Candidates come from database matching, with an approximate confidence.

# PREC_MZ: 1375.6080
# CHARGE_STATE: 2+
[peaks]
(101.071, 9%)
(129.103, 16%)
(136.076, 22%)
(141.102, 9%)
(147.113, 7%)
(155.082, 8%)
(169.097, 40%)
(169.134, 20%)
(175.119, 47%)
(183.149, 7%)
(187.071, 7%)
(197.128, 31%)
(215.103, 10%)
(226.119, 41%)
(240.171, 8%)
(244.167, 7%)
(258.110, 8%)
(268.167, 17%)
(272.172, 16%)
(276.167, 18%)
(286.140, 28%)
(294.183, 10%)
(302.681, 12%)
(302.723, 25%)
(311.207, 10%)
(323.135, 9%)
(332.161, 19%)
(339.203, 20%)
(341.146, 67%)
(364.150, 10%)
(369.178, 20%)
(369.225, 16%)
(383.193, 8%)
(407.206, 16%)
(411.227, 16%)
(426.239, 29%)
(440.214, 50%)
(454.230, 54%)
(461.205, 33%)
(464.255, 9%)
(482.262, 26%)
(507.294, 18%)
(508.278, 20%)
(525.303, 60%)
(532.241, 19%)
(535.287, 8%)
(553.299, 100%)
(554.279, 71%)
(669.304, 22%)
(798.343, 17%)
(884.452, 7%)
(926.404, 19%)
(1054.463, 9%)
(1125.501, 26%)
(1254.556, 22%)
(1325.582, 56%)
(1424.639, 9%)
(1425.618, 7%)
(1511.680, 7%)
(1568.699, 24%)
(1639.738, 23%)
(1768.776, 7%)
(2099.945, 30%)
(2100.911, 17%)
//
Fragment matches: 175.12 (y1), 276.17 (y2), 407.21 (y3), 554.28 (y4), 669.30 (y5), 798.34 (y6), 926.40 (y7), 1054.46 (y8), 1125.50 (y9), 1254.56 (y10), 1325.58 (y11), 1424.64 (y12), 1511.68 (y13), 1568.70 (y14), 1639.74 (y15), 1768.78 (y16), 2099.95 (y19), 215.10 (b2), 286.14 (b3), 1425.62 (b14), 440.21 (b5-H3PO4), 553.30 (b6-H3PO4), 884.45 (b9-H3PO4), 141.10 (internal PA-CO), 169.10 (internal PA), 187.07 (internal DA), 258.11 (internal QE), 332.16 (internal PAY), 364.15 (internal AYE), 461.21 (internal PAYE), 532.24 (internal PAYEA), 101.07 (imm. Q), 136.08 (imm. Y)
Candidate: VDAAT[+79.9663]LPAYEAGSVAEAQQEDFMTR - 99%
Modified residues: phosphorylation on T5 | Chemical formula: C114H177N30O45PS | Source protein: Amino acid permease NAAP1 (pmg, Q1K4N1) | Organism: Neurospora crassa | Measured neutral mass: 2749.201 Da | Residues the ladder does not order: V1-D2, A4-L6, P7-Y9

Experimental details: Derived from Neurospora crassa. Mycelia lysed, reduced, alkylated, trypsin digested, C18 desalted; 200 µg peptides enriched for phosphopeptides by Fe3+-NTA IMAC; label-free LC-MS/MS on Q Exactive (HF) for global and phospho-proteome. Conditions of this sample: strain: FGSC 2489; genotype: wild type; medium: Vogel's salts, pre-grown on 2% sucrose; treatment: D-glucose; dose: 2 mM; time: 2 minute; extract: IMAC phosphopeptide enrichment. The digestion used trypsin.